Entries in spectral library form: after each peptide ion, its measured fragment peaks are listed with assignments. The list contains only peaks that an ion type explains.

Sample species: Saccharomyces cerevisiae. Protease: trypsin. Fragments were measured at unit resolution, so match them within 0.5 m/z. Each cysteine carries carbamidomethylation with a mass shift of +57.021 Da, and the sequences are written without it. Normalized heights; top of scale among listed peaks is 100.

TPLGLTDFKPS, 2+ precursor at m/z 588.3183
203.15 22 y2
312.23 26 b3
331.24 18 y3
369.25 23 b4
464.32 36 b5-H2O
478.28 17 y4
489.30 23 y9^2+
537.83 45 y10^2+
565.38 26 b6-H2O
579.35 43 p-H2O^2+
583.38 30 b6
694.38 26 y6
698.41 58 b7
864.48 100 y8
865.47 17 y8 13C
973.57 26 b9
977.57 33 y9
P(correct): 0.99

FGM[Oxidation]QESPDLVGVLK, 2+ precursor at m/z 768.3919
260.24 15 y2
352.17 47 b3
353.17 13 b3 13C
359.31 12 y3
416.32 65 y4
462.20 22 b4-H2O
480.24 23 b4
515.39 20 y5
581.28 14 a5
592.26 18 b5-NH3
609.27 60 b5
610.27 30 b5 13C
628.48 24 y6
666.39 31 y12^2+
678.29 26 b6-H2O
759.42 17 p-H2O^2+
840.55 100 y8
841.56 41 y8 13C
927.59 23 y9
P(correct): 0.99

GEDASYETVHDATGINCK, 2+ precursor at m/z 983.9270
302.14 44 b3
307.18 36 y2
404.20 13 y3-NH3
421.23 100 y3
422.21 12 y3 13C
432.21 39 a5
534.26 13 y4
591.33 55 y5
595.27 13 a6
605.26 41 b6-H2O
692.37 57 y6
693.38 22 y6 13C
763.41 32 y7
833.42 34 y15^2+
878.45 30 y8
974.95 13 p-H2O^2+
1015.50 39 y9
P(correct): 0.99

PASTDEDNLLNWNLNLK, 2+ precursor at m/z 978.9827
260.26 41 y2
339.21 32 b4-H2O
374.28 74 y3
454.24 61 b5-H2O
472.24 55 b5
583.27 28 b6-H2O
601.28 49 b6
601.40 87 y5
787.48 60 y6
901.52 100 y7
943.42 33 b9
970.02 72 p-H2O^2+
1056.52 26 b10
P(correct): 0.99

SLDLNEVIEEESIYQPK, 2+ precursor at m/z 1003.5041
244.21 34 y2
316.19 31 b3
354.25 16 y3-H2O
372.27 25 y3
429.28 10 b4
526.29 24 b5-NH3
527.29 10 b5-NH3 13C
535.32 98 y4
536.33 22 y4 13C
543.32 24 b5
648.41 27 y5
649.41 13 y5 13C
654.34 14 b6-H2O
655.34 33 b6-NH3
672.36 100 b6
673.36 42 b6 13C
735.44 15 y6
753.41 21 b7-H2O
754.39 38 b7-NH3
771.42 98 b7
772.43 27 b7 13C
864.47 13 y7
867.48 12 b8-NH3
993.52 31 y8
995.52 23 b9-H2O
1122.56 11 y9
P(correct): 0.99